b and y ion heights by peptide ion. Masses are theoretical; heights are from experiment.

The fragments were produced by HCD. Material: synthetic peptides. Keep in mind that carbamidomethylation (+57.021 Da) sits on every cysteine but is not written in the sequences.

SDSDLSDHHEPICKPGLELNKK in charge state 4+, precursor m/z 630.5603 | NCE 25
(1186.66,9) <y10>
(1123.43,24) <b10>
(1001.51,10) <y17++>
(994.39,13) <b9>
(898.54,125) <y8>
(831.95,30) <y14++>
(811.40,136) <y21+++>
(801.48,9) <y7>
(791.71,35) <b21+++>
(773.06,999) <y20+++>
(763.42,43) <y13++>
(749.01,9) <b20+++>
(744.05,261) <y19+++>
(705.71,270) <y18+++>
(698.90,413) <y12++>
(668.01,330) <y17+++>
(667.29,30) <b12++>
(650.38,12) <y11++>
(639.00,69) <y16+++>
(600.66,103) <y15+++>
(593.83,53) <y10++>
(562.22,288) <b10++>
(554.97,42) <y14+++>
(518.21,64) <b5>
(513.82,14) <y9++>
(509.29,8) <y13+++>
(502.33,23) <y4>
(497.70,38) <b9++>
(466.27,109) <y12+++>
(449.77,107) <y8++>
(405.13,130) <b4>
(389.25,10) <y3>
(290.10,95) <b3>
(275.21,14) <y2>
(203.07,741) <b2>
(147.11,120) <y1>

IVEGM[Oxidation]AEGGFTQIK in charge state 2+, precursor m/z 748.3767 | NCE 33
(1382.66,27) <y13>
(1283.59,401) <y12>
(1154.55,406) <y11>
(1097.53,132) <y10>
(1007.45,23) <b10>
(950.49,739) <y9>
(879.46,548) <y8>
(860.38,41) <b9>
(750.41,999) <y7>
(746.34,30) <b7>
(693.39,204) <y6>
(691.83,32) <y13++>
(642.30,30) <y12++>
(636.37,123) <y5>
(617.30,34) <b6>
(577.78,20) <y11++>
(549.27,36) <y10++>
(546.26,68) <b5>
(489.30,333) <y4>
(399.22,101) <b4>
(388.26,148) <y3>
(342.20,99) <b3>
(260.20,233) <y2>
(213.16,941) <b2>
(147.11,297) <y1>

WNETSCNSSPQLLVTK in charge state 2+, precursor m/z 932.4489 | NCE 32
(1677.81,35) <y15>
(1563.77,155) <y14>
(1434.73,314) <y13>
(1404.58,16) <b12>
(1333.68,487) <y12>
(1291.50,25) <b11>
(1246.65,323) <y11>
(1086.62,345) <y10>
(1066.39,40) <b9>
(979.36,18) <b8>
(972.57,410) <y9>
(892.33,16) <b7>
(885.54,386) <y8>
(798.51,999) <y7>
(778.28,16) <b6>
(701.46,46) <y6>
(623.83,17) <y11++>
(618.25,53) <b5>
(573.40,266) <y5>
(531.22,79) <b4>
(460.31,495) <y4>
(430.17,345) <b3>
(347.23,645) <y3>
(301.13,587) <b2>
(248.16,805) <y2>
(147.11,201) <y1>